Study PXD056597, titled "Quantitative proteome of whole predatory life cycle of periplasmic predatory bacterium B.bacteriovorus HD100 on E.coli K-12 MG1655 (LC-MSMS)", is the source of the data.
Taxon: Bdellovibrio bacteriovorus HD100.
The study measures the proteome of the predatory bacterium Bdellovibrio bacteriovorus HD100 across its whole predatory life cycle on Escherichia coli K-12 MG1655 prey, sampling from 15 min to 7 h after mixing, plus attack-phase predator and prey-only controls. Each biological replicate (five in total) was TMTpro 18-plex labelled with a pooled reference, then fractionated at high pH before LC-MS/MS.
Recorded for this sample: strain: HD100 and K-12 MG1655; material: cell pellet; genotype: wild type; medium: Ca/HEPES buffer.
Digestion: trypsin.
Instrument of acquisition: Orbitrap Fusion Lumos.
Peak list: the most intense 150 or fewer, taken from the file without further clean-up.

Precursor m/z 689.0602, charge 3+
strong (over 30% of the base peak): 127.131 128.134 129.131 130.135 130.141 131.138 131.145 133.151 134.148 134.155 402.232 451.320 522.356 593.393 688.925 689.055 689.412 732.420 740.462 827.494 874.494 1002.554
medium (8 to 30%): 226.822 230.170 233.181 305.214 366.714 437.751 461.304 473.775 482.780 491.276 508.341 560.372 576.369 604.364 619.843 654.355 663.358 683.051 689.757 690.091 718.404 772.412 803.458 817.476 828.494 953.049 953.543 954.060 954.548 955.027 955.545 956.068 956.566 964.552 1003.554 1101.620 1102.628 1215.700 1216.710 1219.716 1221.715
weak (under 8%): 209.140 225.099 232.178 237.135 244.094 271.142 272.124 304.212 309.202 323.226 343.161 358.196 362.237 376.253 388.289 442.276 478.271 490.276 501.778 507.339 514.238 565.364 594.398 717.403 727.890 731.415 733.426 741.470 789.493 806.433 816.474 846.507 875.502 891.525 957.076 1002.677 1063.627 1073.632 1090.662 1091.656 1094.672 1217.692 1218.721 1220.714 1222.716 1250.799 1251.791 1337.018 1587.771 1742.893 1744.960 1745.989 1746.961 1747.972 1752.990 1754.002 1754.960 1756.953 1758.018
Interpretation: [TMTpro]-GVVGDAAQVHSFAAK[TMTpro]
Reliability: firm
Mods: a TMTpro tag on the N-terminus and a TMTpro tag on K15
Elemental formula: C80[13C]14H151N21[15N]4O26
Calculated monoisotopic mass: 2064.1613 Da
Precursor error: -1.2 ppm
Explained intensity: 60%
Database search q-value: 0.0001
Source protein: Uncharacterized protein (Bd3016, Q6MIX9)
Order not fixed by the main ion series: G4-D5
Peak assignments: 451.320 is y1, 522.356 is y2, 593.393 is y3, 740.462 is y4, 827.494 is y5, 964.552 is y6, 482.780 is y6^2, 1063.627 is y7, 362.237 is b1, 461.304 is b2, 560.372 is b3, 732.420 is b5, 803.458 is b6, 874.494 is b7, 1002.554 is b8, 1101.620 is b9, 619.843 is b10^2, 663.358 is b11^2, 772.412 is b13^2, 576.369 is y3-NH3, 473.775 is y6-H2O^2, 654.355 is b11-H2O^2, 727.890 is b12-H2O^2, 1073.632 is a9, 683.051 is precursor-H2O^3, 209.140 is int(VH-CO), 225.099 is int(HS), 237.135 is int(VH), 244.094 is int(GDA), 271.142 is int(AAQ), 272.124 is int(VGD), 343.161 is int(VGDA), 305.214 is tag ion, 127.131 is tag reporter, 128.134 is tag reporter, 129.131 is tag reporter, 130.135 is tag reporter, 130.141 is tag reporter, 131.138 is tag reporter, 131.145 is tag reporter, 133.151 is tag reporter, 134.148 is tag reporter, 134.155 is tag reporter, 594.398 is y3 isotope, 733.426 is b5 isotope, 741.470 is y4 isotope, 828.494 is y5 isotope, 875.502 is b7 isotope, 1003.554 is b8 isotope, 1102.628 is b9 isotope